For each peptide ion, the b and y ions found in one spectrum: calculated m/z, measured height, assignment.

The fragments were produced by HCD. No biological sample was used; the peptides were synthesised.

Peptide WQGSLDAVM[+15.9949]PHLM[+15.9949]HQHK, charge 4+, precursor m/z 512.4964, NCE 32
147.1128 | 20 (y1)
284.1717 | 20 (y2)
315.1452 | 31 (b2)
348.5116 | 4 (y8+++)
372.1666 | 15 (b3)
397.5234 | 2 (y9+++)
405.2080 | 3 (y6++)
412.2303 | 7 (y3)
430.5462 | 4 (y10+++)
459.1987 | 21 (b4)
473.7374 | 47 (y7++)
522.2638 | 100 (y8++)
549.2892 | 7 (y4)
572.2827 | 16 (b5)
578.2801 | 3 (y15+++)
595.7815 | 53 (y9++)
645.3157 | 43 (y10++)
680.8343 | 38 (y11++)
687.3097 | 18 (b6)
696.3246 | 10 (y5)
738.3477 | 48 (y12++)
758.3468 | 9 (b7)
794.8898 | 4 (y13++)
809.4087 | 15 (y6)
838.4058 | 3 (y14++)
946.4676 | 7 (y7)
1043.5204 | 22 (y8)
1190.5558 | 3 (y9)

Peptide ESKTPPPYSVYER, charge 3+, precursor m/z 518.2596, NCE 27
175.1190 | 5 (y1)
217.0819 | 1 (b2)
234.1161 | 1 (y3++)
272.1423 | 5 (b5++)
283.6503 | 3 (y4++)
304.1616 | 6 (y2)
320.6687 | 30 (b6++)
327.1663 | 4 (y5++)
345.1768 | 1 (b3)
369.1951 | 17 (b7++)
446.2245 | 3 (b4)
450.7267 | 2 (b8++)
457.2243 | 7 (y7++)
467.2249 | 48 (y3)
494.2427 | 2 (b9++)
505.7507 | 9 (y8++)
543.2773 | 14 (b5)
554.2771 | 8 (y9++)
566.2933 | 24 (y4)
604.8010 | 1 (y10++)
640.3301 | 5 (b6)
653.3253 | 100 (y5)
668.8484 | 1 (y11++)
712.3644 | 1 (y12++)
737.3828 | 1 (b7)
816.3887 | 43 (y6)
900.4462 | 2 (b8)
913.4414 | 44 (y7)
987.4782 | 3 (b9)
1010.4942 | 2 (y8)
1107.5470 | 1 (y9)

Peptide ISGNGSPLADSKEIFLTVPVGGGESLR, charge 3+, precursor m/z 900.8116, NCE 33
175.1190 | 8 (y1)
201.1234 | 7 (b2)
436.2352 | 9 (y9++)
516.2413 | 3 (b6)
618.3206 | 3 (y6)
628.8095 | 3 (b13++)
675.3420 | 18 (y7)
774.4105 | 6 (y8)
797.4152 | 3 (b9)
871.4632 | 100 (y9)
970.5316 | 8 (y10)
1071.5793 | 16 (y11)
1184.6633 | 5 (y12)
1331.7318 | 6 (y13)
1369.6958 | 4 (b14)

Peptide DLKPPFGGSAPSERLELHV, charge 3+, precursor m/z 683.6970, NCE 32
118.0863 | 1 (y1)
229.1183 | 6 (b2)
255.1452 | 23 (y2)
357.2133 | 3 (b3)
368.2292 | 6 (y3)
383.7321 | 1 (y6++)
454.2660 | 7 (b4)
497.2718 | 1 (y4)
540.2958 | 4 (y9++)
575.8144 | 1 (y10++)
610.3559 | 1 (y5)
619.3304 | 1 (y11++)
676.3519 | 7 (y13++)
698.3872 | 1 (b6)
720.3675 | 11 (b14++)
749.8860 | 8 (y14++)
798.4125 | 27 (y15++)
841.4308 | 1 (b16++)
846.9388 | 100 (y16++)
897.9729 | 3 (b17++)
899.4622 | 1 (b9)
910.9863 | 1 (y17++)
982.5316 | 1 (y8)
1079.5844 | 7 (y9)
1150.6215 | 2 (y10)
1237.6536 | 1 (y11)
1294.6750 | 1 (y12)
1351.6964 | 1 (y13)

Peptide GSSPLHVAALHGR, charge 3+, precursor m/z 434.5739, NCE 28
145.0608 | 18 (b2)
175.1190 | 7 (y1)
185.1033 | 11 (y3++)
232.1404 | 13 (y2)
241.6453 | 4 (y4++)
277.1639 | 5 (y5++)
312.6824 | 5 (y6++)
362.2166 | 9 (y7++)
369.1993 | 29 (y3)
430.7461 | 93 (y8++)
482.2834 | 11 (y4)
487.2881 | 20 (y9++)
535.8145 | 100 (y10++)
553.3205 | 19 (y5)
579.3306 | 73 (y11++)
624.3576 | 50 (y6)
678.3569 | 2 (b7)
723.4260 | 27 (y7)
820.4312 | 5 (b9)
860.4849 | 9 (y8)
933.5153 | 2 (b10)

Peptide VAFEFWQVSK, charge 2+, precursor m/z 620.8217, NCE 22
147.1128 | 8 (y1)
171.1128 | 56 (b2)
234.1448 | 22 (y2)
318.1812 | 18 (b3)
333.2133 | 13 (y3)
397.7134 | 2 (y6++)
447.2238 | 19 (b4)
461.2718 | 15 (y4)
535.7689 | 100 (y8++)
571.2875 | 8 (y9++)
594.2922 | 9 (b5)
647.3511 | 33 (y5)
780.3715 | 5 (b6)
794.4196 | 53 (y6)
908.4301 | 5 (b7)
923.4622 | 36 (y7)
1007.4985 | 6 (b8)
1070.5305 | 63 (y8)
1094.5305 | 2 (b9)
1141.5676 | 16 (y9)

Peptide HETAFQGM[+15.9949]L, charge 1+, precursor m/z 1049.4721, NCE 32
267.1088 | 100 (b2)
336.1588 | 6 (y3)
368.1565 | 37 (b3)
439.1936 | 59 (b4)
464.2173 | 5 (y4)
586.2620 | 63 (b5)
611.2858 | 5 (y5)
714.3206 | 52 (b6)
771.3420 | 23 (b7)
783.3705 | 6 (y7)
918.3774 | 6 (b8)

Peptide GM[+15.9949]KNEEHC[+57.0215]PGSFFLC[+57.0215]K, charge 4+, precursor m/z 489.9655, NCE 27
147.1128 | 14 (y1)
167.0832 | 1 (b3++)
205.0641 | 5 (b2)
210.6174 | 5 (y3++)
224.1047 | 4 (b4++)
284.1516 | 21 (y4++)
307.1435 | 47 (y2)
334.7971 | 2 (b8+++)
357.6858 | 10 (y5++)
386.1552 | 3 (b10+++)
415.1659 | 6 (b11+++)
420.2275 | 94 (y3)
421.6767 | 1 (b7++)
501.6920 | 25 (b8++)
550.2184 | 1 (b9++)
567.2960 | 100 (y4)
576.2446 | 3 (b5)
578.7291 | 22 (b10++)
622.2452 | 63 (b11++)
695.7794 | 32 (b12++)
705.2872 | 1 (b6)
714.3643 | 16 (y5)
769.3136 | 4 (b13++)
801.3964 | 6 (y6)
842.3461 | 3 (b7)
1002.3768 | 5 (b8)

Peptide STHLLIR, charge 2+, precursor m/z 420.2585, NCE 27
175.1190 | 8 (y1)
189.0870 | 5 (b2)
288.2030 | 5 (y2)
326.2187 | 100 (y5++)
376.7425 | 12 (y6++)
401.2871 | 23 (y3)
439.2299 | 4 (b4)
514.3712 | 35 (y4)
552.3140 | 2 (b5)
651.4301 | 15 (y5)
665.3981 | 1 (b6)
752.4777 | 1 (y6)

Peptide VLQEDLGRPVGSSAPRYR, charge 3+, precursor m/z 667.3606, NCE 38
175.1190 | 63 (y1)
213.1598 | 55 (b2)
296.1717 | 16 (y4++)
331.6903 | 7 (y5++)
338.1823 | 31 (y2)
341.2183 | 14 (b3)
375.2063 | 5 (y6++)
418.7223 | 3 (y7++)
447.2330 | 15 (y8++)
470.2609 | 4 (b4)
496.7672 | 4 (y9++)
545.2936 | 81 (y10++)
585.2878 | 32 (b5)
623.3442 | 13 (y11++)
651.8549 | 24 (y12++)
705.3728 | 5 (b14++)
708.3969 | 100 (y13++)
765.9104 | 40 (y14++)
830.4317 | 66 (y15++)
836.4373 | 9 (y7)
893.4588 | 12 (y8)
894.4610 | 74 (y16++)
911.4945 | 7 (b8)
913.4814 | 6 (b17++)
951.0031 | 32 (y17++)
992.5272 | 6 (y9)
1089.5800 | 32 (y10)

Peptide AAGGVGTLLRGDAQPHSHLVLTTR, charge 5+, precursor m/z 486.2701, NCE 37
143.0815 | 55 (b2)
175.1190 | 32 (y1)
200.1030 | 9 (b3)
257.1244 | 6 (b4)
276.1666 | 8 (y2)
377.2143 | 30 (y3)
413.2143 | 2 (b6)
420.2585 | 12 (y7++)
463.7745 | 16 (y8++)
490.2984 | 58 (y4)
532.3040 | 13 (y9++)
563.3044 | 6 (y15+++)
580.8304 | 49 (y10++)
589.3668 | 67 (y5)
600.9991 | 5 (y16+++)
627.3461 | 2 (b8)
634.3413 | 3 (b14++)
638.6938 | 8 (y17+++)
672.3763 | 29 (y18+++)
680.3782 | 21 (y12++)
691.3835 | 100 (y19+++)
702.4509 | 56 (y6)
724.4063 | 8 (y20+++)
743.4135 | 9 (y21+++)
762.4206 | 4 (y22+++)
766.4024 | 9 (y14++)
839.5098 | 53 (y7)
926.5418 | 73 (y8)
1063.6007 | 15 (y9)
1068.5796 | 4 (b12)
1160.6534 | 13 (y10)